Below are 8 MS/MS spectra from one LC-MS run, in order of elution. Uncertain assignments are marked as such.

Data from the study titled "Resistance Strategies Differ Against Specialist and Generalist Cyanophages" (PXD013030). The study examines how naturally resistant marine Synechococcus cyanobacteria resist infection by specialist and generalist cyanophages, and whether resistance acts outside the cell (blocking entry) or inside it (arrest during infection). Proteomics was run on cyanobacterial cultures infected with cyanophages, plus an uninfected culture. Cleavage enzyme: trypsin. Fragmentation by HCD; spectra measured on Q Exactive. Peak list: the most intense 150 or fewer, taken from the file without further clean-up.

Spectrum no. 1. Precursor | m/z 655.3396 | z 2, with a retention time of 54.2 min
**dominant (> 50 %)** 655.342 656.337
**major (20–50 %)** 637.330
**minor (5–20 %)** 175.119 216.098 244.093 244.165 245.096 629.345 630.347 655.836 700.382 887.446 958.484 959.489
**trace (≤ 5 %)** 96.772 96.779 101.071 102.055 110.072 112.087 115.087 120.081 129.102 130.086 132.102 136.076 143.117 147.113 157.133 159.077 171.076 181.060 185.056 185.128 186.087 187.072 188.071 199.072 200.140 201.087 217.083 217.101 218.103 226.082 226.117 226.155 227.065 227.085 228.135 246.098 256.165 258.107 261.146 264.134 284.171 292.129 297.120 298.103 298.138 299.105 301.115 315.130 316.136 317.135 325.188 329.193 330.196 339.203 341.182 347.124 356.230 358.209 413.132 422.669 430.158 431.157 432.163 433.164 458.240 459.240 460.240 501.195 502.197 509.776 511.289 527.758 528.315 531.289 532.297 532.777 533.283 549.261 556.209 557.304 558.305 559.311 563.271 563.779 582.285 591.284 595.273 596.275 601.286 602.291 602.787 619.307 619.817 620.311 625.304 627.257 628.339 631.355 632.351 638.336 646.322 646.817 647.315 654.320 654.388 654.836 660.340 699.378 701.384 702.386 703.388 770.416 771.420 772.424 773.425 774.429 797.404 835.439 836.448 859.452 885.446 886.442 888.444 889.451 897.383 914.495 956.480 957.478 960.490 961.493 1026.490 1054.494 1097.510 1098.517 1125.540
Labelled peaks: no ion series assigned
Candidate: none found

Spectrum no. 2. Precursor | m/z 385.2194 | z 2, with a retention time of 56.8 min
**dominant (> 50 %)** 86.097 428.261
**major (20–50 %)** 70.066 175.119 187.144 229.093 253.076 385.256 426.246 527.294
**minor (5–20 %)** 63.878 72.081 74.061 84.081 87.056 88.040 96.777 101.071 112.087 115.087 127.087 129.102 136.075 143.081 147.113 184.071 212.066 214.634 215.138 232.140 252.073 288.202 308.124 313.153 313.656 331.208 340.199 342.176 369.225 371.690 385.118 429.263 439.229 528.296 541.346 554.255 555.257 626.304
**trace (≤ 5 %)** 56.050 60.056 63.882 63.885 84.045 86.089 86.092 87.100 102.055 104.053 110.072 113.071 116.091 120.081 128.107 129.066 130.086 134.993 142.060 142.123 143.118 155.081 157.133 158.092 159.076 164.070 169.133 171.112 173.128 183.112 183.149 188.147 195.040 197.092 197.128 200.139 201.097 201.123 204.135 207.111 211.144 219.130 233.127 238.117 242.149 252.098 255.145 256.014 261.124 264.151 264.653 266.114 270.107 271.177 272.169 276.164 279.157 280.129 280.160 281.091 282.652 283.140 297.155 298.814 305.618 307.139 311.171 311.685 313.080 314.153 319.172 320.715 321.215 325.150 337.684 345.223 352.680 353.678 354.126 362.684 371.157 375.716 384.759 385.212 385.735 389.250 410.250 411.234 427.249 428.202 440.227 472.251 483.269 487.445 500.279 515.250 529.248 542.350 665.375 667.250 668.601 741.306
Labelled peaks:
175.119 y1 +R
232.140 y2 +G
331.208 y3 +V
428.261 y4 +P
214.634 y4++
541.346 y5 +L
271.177 y5++
229.093 b2 +NN
342.176 b3 +L
439.229 b4 +P
158.092 y1-NH3
410.250 y4-H2O
411.234 y4-NH3
212.066 b2-NH3
325.150 b3-NH3
87.056 a1
201.097 a2
169.133 int. PV-CO
183.149 int. LP-CO
197.128 int. PV
211.144 int. LP
70.066 imm(P)
72.081 imm(V)
86.097 imm(L/I)
112.087 imm(R-NH3)
87.100 imm(L/I) iso1
215.138 y4++ iso1
429.263 y4 iso1
542.350 y5 iso1
Candidate: NNLPVGR (prob. 0.95)
Calculated mass: 768.4242 Da
Peptide ends: one end was not made by the enzyme

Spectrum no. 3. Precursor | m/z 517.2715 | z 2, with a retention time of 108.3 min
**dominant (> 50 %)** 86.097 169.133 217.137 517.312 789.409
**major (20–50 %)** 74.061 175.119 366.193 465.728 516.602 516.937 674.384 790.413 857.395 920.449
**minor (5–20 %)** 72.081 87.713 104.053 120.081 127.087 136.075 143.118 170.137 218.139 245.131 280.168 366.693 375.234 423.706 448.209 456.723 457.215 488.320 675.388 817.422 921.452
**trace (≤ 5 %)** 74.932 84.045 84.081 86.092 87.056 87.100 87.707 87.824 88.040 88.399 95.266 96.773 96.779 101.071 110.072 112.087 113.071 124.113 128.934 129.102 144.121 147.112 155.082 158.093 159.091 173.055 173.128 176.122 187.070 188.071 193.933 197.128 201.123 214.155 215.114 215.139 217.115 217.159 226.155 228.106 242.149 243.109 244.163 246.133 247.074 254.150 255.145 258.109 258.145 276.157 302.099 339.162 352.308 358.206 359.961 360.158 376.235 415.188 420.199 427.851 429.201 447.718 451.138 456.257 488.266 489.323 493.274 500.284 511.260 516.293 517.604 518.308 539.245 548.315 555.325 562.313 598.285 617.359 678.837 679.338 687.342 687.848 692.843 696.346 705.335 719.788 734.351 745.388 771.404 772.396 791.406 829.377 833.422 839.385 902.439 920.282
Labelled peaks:
175.119 y1 +R
375.234 y3 +TV
488.320 y4 +I
617.359 y5 +E
674.384 y6 +G
789.409 y7 +N(+0.98)
920.449 y8 +M
245.131 b2 +LM
360.158 b3 +N(+0.98)
158.093 y1-NH3
358.206 y3-NH3
771.404 y7-H2O
902.439 y8-H2O
217.137 a2
173.055 int. N(+0.98)G
173.128 int. TV-CO
187.070 int. GE
197.128 int. IT-H2O
201.123 int. TV
215.139 int. IT
247.074 int. MN(+0.98)
302.099 int. N(+0.98)GE
72.081 imm(V)
74.061 imm(T)
84.045 imm(E-H2O)
86.097 imm(L/I)
104.053 imm(M)
112.087 imm(R-NH3)
87.100 imm(L/I) iso1
176.122 y1 iso1
218.139 a2 iso1
246.133 b2 iso1
376.235 y3 iso1
489.323 y4 iso1
675.388 y6 iso1
790.413 y7 iso1
921.452 y8 iso1
Candidate: LMN(+0.98)GEITVR (prob. 0.99)
Calculated mass: 1032.5274 Da

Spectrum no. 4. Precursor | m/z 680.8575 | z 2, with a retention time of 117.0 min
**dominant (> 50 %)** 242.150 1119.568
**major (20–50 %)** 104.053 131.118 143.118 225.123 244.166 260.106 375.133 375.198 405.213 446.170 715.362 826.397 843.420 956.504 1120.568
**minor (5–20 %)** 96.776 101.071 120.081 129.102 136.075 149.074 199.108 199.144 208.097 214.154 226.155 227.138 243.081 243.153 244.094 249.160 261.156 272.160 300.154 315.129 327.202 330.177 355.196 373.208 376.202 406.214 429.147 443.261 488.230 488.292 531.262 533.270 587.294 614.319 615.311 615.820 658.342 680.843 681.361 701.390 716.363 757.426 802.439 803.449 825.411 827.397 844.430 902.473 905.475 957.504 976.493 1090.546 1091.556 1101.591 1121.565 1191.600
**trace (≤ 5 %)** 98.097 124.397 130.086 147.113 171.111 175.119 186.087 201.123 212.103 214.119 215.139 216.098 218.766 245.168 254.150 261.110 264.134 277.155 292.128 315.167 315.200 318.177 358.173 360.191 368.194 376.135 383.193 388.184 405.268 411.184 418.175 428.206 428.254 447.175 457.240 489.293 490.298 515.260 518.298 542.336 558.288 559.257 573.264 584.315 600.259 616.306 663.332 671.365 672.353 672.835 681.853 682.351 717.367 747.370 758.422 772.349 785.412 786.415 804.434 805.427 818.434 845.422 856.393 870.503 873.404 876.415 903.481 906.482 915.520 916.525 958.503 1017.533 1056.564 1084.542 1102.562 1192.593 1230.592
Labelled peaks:
147.113 y1 +K
244.166 y2 +P
373.208 y3 +E
488.230 y4 +D
658.342 y6 +AV
715.362 y7 +G
843.420 y8 +Q
956.504 y9 +L
1119.568 y10 +Y
242.150 b2 +LQ
405.213 b3 +Y
518.298 b4 +L
129.102 y1-H2O
130.086 y1-NH3
226.155 y2-H2O
227.138 y2-NH3
355.196 y3-H2O
825.411 y8-H2O
826.397 y8-NH3
1230.592 y11-NH3
615.311 y11-H2O++
225.123 b2-NH3
388.184 b3-NH3
214.154 a2
143.118 int. AV-CO
171.111 int. AV
186.087 int. QG
249.160 int. YL-CO
264.134 int. QY-CO
277.155 int. YL
292.128 int. QY
533.270 int. QYLQ
101.071 imm(Q)
136.075 imm(Y)
243.153 b2 iso1
245.168 y2 iso1
406.214 b3 iso1
716.363 y7 iso1
717.367 y7 iso2
827.397 y8-NH3 iso1
844.430 y8 iso1
957.504 y9 iso1
958.503 y9 iso2
1120.568 y10 iso1
1121.565 y10 iso2
Candidate: LQYLQGAVDEPK (prob. 0.99)
Calculated mass: 1359.7034 Da
Peptide ends: one end was not made by the enzyme

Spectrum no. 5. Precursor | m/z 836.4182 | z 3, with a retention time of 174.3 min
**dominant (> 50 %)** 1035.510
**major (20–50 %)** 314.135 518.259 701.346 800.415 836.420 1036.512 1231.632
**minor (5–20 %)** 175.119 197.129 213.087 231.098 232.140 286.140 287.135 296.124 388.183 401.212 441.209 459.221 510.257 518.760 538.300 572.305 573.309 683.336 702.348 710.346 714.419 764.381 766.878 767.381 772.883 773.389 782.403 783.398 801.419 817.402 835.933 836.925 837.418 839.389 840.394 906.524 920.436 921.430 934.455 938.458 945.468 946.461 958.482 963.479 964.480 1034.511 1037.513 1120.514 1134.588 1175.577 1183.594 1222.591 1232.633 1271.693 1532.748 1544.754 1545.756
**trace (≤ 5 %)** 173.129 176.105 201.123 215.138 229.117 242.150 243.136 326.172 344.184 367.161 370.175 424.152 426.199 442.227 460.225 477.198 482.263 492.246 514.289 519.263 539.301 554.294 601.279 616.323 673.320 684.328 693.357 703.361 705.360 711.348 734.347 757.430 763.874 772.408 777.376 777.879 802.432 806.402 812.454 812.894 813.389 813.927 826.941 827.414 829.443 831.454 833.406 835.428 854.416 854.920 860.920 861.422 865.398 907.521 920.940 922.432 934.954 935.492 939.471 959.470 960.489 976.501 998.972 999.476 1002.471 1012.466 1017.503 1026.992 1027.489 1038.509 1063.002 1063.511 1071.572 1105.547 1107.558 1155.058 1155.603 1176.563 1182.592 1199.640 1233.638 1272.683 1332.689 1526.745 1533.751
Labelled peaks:
175.119 y1 +R
538.300 y4 +YSL
710.346 y6 +GD
839.389 y7 +E
938.458 y8 +V
1035.510 y9 +P
518.259 y9++
1134.588 y10 +V
1231.632 y11 +P
616.323 y11++
1332.689 y12 +T
1544.754 y14 +PD
772.883 y14++
854.416 y15++ +Y
287.135 b2 +(+57.02)-TQ
388.183 b3 +T
459.221 b4 +A
572.305 b5 +I
701.346 b6 +E
800.415 b7 +V
963.479 b8 +Y
921.430 y8-NH3
1017.503 y9-H2O
1526.745 y14-H2O
763.874 y14-H2O++
959.470 y17-H2O++
370.175 b3-H2O
441.209 b4-H2O
554.294 b5-H2O
683.336 b6-H2O
782.403 b7-H2O
945.468 b8-H2O
946.461 b8-NH3
836.420 parent+++
173.129 int. SL-CO
197.129 int. PV
201.123 int. SL
213.087 int. PD
215.138 int. IE-CO
229.117 int. EV
243.136 int. IE
286.140 int. VEG
296.124 int. PDT-H2O
314.135 int. PDT
326.172 int. PVE
477.198 int. YPDT
510.257 int. PDTPV
460.225 b4 iso1
518.760 y9++ iso1
519.263 y9++ iso2
539.301 y4 iso1
573.309 b5 iso1
702.348 b6 iso1
711.348 y6 iso1
764.381 y14-H2O++ iso1
773.389 y14++ iso1
801.419 b7 iso1
840.394 y7 iso1
854.920 y15++ iso1
922.432 y8-NH3 iso1
964.480 b8 iso1
1036.512 y9 iso1
1037.513 y9 iso2
1038.509 y9 iso3
1232.633 y11 iso1
1233.638 y11 iso2
1545.756 y14 iso1
Candidate: (+57.02)-TQTAIEVYPDTPVPVEGDYSLR (prob. 0.65) / something else (prob. 0.35)

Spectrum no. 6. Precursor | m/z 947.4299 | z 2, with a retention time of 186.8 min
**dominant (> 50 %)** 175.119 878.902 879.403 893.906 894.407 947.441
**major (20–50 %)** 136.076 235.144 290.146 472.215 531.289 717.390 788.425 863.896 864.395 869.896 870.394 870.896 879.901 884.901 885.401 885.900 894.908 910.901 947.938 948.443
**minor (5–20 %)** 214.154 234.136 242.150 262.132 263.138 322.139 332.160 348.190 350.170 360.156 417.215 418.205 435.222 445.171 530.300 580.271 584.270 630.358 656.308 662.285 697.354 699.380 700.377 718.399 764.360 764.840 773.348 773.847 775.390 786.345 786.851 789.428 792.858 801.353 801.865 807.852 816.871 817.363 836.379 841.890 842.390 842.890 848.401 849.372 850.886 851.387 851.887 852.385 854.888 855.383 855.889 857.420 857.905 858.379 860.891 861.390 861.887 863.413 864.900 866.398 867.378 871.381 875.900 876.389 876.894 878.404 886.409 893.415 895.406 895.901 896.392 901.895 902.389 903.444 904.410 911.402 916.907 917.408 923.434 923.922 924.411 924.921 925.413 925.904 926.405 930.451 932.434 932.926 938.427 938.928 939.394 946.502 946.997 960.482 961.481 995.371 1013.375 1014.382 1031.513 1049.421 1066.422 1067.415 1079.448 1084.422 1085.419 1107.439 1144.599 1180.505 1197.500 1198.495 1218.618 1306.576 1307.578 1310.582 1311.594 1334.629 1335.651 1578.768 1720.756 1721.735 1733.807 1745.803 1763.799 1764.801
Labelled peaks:
175.119 y1 +R
290.146 y2 +D
418.205 y3 +Q
531.289 y4 +L
630.358 y5 +V
717.390 y6 +S
788.425 y7 +A
1013.375 y9 +GD(+52.91)
1084.422 y10 +A
1197.500 y11 +L
1310.582 y12 +L
263.138 b2 +YV
350.170 b3 +S
584.270 b5 +YA
697.354 b6 +L
699.380 y6-H2O
995.371 y9-H2O
807.852 y15-NH3++
332.160 b3-H2O
235.144 a2
938.427 parent-H2O++
242.150 int. LAG
322.139 int. SYA
348.190 int. YAL
435.222 int. SYAL
136.076 imm(Y)
700.377 y6-H2O iso1
718.399 y6 iso1
789.428 y7 iso1
938.928 parent-H2O++ iso1
1014.382 y9 iso1
1085.419 y10 iso1
1198.495 y11 iso1
1311.594 y12 iso1
Candidate: YVSYALLAGDASVLQDR and an iron(III) ion in place of three protons (+52.911 Da), position not fixed by the fragments (prob. 0.90)

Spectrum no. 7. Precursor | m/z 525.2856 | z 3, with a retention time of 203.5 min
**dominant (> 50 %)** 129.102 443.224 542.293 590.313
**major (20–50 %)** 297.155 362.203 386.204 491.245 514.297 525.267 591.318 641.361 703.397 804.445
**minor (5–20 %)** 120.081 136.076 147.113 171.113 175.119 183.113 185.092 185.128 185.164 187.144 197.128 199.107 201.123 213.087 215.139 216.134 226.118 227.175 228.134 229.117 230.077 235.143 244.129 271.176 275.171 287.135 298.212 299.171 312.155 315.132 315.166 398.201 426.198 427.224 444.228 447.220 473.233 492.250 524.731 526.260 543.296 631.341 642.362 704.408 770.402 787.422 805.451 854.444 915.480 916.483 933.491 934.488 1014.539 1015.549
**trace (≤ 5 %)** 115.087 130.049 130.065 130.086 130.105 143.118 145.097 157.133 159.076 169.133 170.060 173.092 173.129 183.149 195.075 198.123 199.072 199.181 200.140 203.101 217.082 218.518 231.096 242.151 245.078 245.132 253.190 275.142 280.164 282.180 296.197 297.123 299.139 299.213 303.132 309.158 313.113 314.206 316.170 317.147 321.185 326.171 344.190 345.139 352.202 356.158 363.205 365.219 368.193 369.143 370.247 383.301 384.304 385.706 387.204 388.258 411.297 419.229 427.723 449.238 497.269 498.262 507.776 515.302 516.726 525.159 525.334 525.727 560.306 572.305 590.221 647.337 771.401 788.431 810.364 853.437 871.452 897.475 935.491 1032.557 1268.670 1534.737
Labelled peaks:
147.113 y1 +K
275.171 y3 +GA
362.203 y4 +S
491.245 y5 +E
590.313 y6 +V
703.397 y7 +L
352.202 y7++
804.445 y8 +T
933.491 y9 +E
1032.557 y10 +V
244.129 b2 +(+57.02)-VS
315.166 b3 +A
386.204 b4 +A
443.224 b5 +G
542.293 b6 +V
641.361 b7 +V
770.402 b8 +E
871.452 b9 +T
130.086 y1-NH3
200.140 y2-H2O
201.123 y2-NH3
344.190 y4-H2O
173.092 y4-NH3++
473.233 y5-H2O
572.305 y6-H2O
787.422 y8-NH3
915.480 y9-H2O
1014.539 y10-H2O
507.776 y10-H2O++
226.118 b2-H2O
297.155 b3-H2O
368.193 b4-H2O
853.437 b9-H2O
129.102 a1
216.134 a2
514.297 a6
159.076 int. SA
187.144 int. TL-CO
197.128 int. TL-H2O
199.072 int. ES-H2O
203.101 int. ET-CO
213.087 int. ET-H2O
215.139 int. TL
217.082 int. ES
228.134 int. AGV
229.117 int. VE
231.096 int. ET
287.135 int. SAAG
296.197 int. TLV-H2O
299.171 int. AAGV
314.206 int. TLV
345.139 int. ESGA
245.132 b2 iso1
316.170 b3 iso1
363.205 y4 iso1
387.204 b4 iso1
444.228 b5 iso1
492.250 y5 iso1
515.302 a6 iso1
543.296 b6 iso1
591.318 y6 iso1
642.362 b7 iso1
771.401 b8 iso1
788.431 y8-NH3 iso1
805.451 y8 iso1
916.483 y9-H2O iso1
934.488 y9 iso1
935.491 y9 iso2
1015.549 y10-H2O iso1
Candidate: (+57.02)-VSAAGVVETLVESGAK (prob. 0.75) / something else (prob. 0.25)

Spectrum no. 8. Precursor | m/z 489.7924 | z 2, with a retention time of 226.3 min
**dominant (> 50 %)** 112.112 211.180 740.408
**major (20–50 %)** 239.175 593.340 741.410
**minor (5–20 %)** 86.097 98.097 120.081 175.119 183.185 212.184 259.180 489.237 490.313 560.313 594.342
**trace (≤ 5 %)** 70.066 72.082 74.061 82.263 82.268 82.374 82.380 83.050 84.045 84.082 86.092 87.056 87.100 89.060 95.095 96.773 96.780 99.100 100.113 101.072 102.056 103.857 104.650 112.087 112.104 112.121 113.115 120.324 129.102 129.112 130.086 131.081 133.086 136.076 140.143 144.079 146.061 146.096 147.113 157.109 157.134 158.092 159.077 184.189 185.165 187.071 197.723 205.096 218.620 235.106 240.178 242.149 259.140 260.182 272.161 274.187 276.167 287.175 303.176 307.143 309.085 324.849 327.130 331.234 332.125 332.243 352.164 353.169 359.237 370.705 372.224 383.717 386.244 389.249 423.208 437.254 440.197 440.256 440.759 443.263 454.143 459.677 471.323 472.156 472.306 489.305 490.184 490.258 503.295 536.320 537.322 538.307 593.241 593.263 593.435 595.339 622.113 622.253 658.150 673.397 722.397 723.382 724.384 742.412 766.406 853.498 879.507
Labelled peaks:
175.119 y1 +R
276.167 y2 +T
389.249 y3 +L
536.320 y4 +F
593.340 y5 +G
740.408 y6 +F
370.705 y6++
853.498 y7 +L
239.175 b2 +(+26.02)-VL
386.244 b3 +F
443.263 b4 +G
157.109 y1-H2O
158.092 y1-NH3
259.140 y2-NH3
372.224 y3-NH3
722.397 y6-H2O
723.382 y6-NH3
98.097 a1
211.180 a2
205.096 int. FG
352.164 int. FGF
72.082 imm(V)
74.061 imm(T)
86.097 imm(L/I)
112.087 imm(R-NH3)
120.081 imm(F)
129.112 imm(R)
87.100 imm(L/I) iso1
99.100 a1 iso1
212.184 a2 iso1
240.178 b2 iso1
353.169 int. FGF iso1
537.322 y4 iso1
594.342 y5 iso1
724.384 y6-NH3 iso1
741.410 y6 iso1
742.412 y6 iso2
Candidate: (+26.02)-VLFGFLTR (prob. 0.85) / something else (prob. 0.15)
Calculated mass: 977.5698 Da